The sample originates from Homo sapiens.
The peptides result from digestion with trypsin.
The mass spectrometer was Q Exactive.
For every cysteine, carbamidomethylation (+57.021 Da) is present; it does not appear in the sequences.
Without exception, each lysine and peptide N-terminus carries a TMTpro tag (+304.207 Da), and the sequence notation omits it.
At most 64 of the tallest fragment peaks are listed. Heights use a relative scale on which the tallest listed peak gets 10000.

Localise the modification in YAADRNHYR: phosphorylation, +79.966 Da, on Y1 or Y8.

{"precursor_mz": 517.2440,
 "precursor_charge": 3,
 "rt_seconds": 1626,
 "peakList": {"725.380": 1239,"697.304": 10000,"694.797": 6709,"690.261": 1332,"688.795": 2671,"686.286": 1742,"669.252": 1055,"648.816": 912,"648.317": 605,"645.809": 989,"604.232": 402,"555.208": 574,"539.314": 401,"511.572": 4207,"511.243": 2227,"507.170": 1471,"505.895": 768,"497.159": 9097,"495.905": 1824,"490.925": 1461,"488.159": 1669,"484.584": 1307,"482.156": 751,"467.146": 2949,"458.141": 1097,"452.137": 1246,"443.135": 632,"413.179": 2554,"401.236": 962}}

y5++ at 413.179, y4 at 669.252 and b4 at 725.380 will fit Y8 but will not fit Y1. The modification is on Y8: YAADRNHY[Phospho]R.

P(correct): 0.95
Labelled peaks:
555.208 → y3
669.252 → y4
413.179 → y5++
539.314 → b2
725.380 → b4
484.584 → precursor-H3PO4+++
511.243 → precursor-H2O+++
511.572 → precursor-NH3+++